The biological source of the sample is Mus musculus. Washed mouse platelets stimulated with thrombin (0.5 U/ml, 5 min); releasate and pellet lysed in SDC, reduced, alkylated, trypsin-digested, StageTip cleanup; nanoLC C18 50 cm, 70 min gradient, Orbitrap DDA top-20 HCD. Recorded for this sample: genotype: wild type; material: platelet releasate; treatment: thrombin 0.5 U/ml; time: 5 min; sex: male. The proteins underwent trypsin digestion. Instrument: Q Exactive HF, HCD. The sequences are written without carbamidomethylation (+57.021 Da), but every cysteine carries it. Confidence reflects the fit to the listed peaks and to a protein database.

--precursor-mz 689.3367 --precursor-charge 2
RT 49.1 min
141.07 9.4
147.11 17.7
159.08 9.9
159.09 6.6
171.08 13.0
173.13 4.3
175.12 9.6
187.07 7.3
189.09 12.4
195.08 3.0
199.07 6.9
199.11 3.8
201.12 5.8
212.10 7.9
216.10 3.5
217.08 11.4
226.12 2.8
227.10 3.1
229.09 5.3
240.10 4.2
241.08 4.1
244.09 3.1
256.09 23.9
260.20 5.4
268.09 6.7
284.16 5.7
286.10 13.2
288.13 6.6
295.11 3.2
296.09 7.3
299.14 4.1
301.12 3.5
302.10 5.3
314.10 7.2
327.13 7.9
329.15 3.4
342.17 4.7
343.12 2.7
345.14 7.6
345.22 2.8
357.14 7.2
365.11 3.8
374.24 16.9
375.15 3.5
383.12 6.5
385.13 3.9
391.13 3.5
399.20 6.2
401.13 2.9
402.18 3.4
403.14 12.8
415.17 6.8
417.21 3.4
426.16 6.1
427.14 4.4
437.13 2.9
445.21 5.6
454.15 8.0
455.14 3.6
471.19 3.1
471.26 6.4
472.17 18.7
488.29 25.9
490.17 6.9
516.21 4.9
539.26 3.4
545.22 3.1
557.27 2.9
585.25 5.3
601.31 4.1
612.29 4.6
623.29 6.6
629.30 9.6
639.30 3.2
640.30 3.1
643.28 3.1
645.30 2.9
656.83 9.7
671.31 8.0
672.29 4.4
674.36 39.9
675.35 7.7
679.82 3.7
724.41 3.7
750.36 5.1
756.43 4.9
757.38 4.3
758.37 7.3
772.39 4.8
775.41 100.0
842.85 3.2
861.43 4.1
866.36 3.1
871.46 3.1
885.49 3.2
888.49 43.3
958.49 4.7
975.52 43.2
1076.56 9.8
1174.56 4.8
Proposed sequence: [+27.9949]-ASDTSITWNNLK (confidence 70%); else ASDT[+27.9949]SITWNNLK (confidence 15%)
The doubt is over which residue is modified.
Interpreted peaks for the first candidate:
- 147.11: y1
- 159.08: a2
- 159.09: imm W
- 171.08: TS-H2O internal
- 173.13: SI-CO internal
- 187.07: b2
- 189.09: TS internal
- 199.07: DT-H2O internal
- 201.12: SI internal
- 217.08: DT internal
- 229.09: NN internal
- 260.20: y2
- 288.13: TW internal
- 302.10: b3
- 374.24: y3
- 375.15: a4
- 385.13: b4-H2O
- 402.18: TWN internal
- 403.14: b4
- 415.17: WNN internal
- 471.26: y4-NH3
- 472.17: b5-H2O
- 488.29: y4
- 490.17: b5
- 585.25: b6-H2O
- 674.36: y5
- 758.37: y6-NH3
- 775.41: y6
- 871.46: y7-NH3
- 888.49: y7
- 958.49: y8-NH3
- 975.52: y8
- 1076.56: y9
- 1174.56: y10-NH3